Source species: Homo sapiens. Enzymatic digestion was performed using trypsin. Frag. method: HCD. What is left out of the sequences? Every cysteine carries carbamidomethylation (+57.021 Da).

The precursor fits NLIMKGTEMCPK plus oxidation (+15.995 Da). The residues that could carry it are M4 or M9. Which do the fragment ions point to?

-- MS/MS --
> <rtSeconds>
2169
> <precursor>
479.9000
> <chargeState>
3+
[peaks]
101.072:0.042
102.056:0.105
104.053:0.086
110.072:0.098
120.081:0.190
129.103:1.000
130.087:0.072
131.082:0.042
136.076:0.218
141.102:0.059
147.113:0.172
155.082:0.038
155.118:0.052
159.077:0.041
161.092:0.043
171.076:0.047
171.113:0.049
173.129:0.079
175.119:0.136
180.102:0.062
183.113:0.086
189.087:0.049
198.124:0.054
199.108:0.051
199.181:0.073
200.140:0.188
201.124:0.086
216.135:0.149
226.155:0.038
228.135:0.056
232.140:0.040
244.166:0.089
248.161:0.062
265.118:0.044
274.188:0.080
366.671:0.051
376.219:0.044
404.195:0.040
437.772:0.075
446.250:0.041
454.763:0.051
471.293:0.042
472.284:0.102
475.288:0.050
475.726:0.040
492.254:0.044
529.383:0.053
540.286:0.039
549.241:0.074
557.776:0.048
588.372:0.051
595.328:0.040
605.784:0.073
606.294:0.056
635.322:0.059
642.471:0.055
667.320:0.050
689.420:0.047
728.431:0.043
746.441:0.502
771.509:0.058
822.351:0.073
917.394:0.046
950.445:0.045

For y(8)^2 at 475.726, y(7) at 822.351 and y(8) at 950.445, M4 gives a match and placement on M9 gives none. The answer is M4, corresponding to NLIM(ox)KGTEMCPK.

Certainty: almost certain
Peak labels: 102.056 imm. E, 104.053 imm. M, 129.103 y(1)-18, 130.087 y(1)-17, 147.113 y(1), 200.140 a(2), 226.155 y(2)-18, 228.135 b(2), 244.166 y(2), 404.195 y(3), 475.726 y(8)^2, 549.241 y(9)^2, 605.784 y(10)^2, 822.351 y(7), 950.445 y(8)